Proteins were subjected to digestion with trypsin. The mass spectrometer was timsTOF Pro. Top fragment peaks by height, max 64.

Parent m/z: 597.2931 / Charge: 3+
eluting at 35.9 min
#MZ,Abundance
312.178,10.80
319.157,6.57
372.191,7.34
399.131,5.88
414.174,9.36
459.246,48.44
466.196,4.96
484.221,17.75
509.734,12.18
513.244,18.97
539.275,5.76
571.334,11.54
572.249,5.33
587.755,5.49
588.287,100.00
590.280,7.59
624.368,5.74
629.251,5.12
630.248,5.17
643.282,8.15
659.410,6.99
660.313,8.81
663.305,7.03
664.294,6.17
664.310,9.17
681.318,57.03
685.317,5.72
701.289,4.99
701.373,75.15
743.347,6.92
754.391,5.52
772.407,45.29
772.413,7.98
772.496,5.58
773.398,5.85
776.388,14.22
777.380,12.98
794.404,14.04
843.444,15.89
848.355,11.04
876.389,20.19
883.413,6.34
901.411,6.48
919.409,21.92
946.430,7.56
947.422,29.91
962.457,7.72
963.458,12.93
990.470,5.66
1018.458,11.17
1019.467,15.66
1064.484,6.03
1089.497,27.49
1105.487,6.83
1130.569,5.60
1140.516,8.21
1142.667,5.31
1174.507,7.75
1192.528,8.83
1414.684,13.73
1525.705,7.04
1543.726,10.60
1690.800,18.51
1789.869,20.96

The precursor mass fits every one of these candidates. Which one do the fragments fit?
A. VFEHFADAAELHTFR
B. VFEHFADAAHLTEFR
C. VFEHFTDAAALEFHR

Select C (VFEHFTDAAALEFHR).

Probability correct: 99%
Fragment annotation: 312.178 [y2+], 459.246 [y3+], 588.287 [y4+], 701.373 [y5+], 772.407 [y6+], 843.444 [y7+], 1414.684 [y12+], 1543.726 [y13+], 1690.800 [y14+], 513.244 [b4+], 660.313 [b5+], 876.389 [b7+], 947.422 [b8+], 1018.458 [b9+], 509.734 [b9++], 1089.497 [b10+], 754.391 [y6-H2O+], 1525.705 [y13-H2O+], 743.347 [b6-H2O+], 990.470 [a9+], 1789.869 [parent+], 414.174 [FEH internal]